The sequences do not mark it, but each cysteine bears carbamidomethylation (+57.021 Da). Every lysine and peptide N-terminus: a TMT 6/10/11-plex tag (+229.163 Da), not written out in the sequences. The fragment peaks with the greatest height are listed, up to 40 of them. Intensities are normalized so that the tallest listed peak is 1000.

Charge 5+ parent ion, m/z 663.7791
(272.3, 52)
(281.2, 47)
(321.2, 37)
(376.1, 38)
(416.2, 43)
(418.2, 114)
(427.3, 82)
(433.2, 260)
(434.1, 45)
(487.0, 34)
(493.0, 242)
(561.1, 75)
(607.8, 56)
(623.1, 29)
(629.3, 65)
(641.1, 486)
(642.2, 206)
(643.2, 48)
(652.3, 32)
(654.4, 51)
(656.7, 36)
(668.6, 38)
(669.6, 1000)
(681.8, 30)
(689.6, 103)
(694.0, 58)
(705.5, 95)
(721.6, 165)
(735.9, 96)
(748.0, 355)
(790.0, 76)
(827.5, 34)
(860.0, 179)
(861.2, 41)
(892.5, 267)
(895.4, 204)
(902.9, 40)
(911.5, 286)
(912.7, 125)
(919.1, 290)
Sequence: VSPQPPLSTKPSTAEPRPPAGEAQGK
Confidence in the match: very likely
Modifications: only the fixed ones; Calculated monoisotopic mass: 3313.8603 Da; Mass error: -0.3 ppm; Backbone bonds with an ion: 8 of 25; From protein: Protein bassoon (Bsn, O88737); Residues: 300-325
Marked peaks: 281.2 y3++, 376.1 y1, 418.2 b6++, 433.2 y2, 434.1 y2 iso1, 561.1 y3, 641.1 b4, 642.2 b4 iso1, 860.0 y21+++, 895.4 b22+++, 911.5 y16++

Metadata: Taxon: Mus musculus. Proteolytic enzyme: trypsin. Precursors were fragmented using CID. Fragment m/z values are accurate only to about 0.5.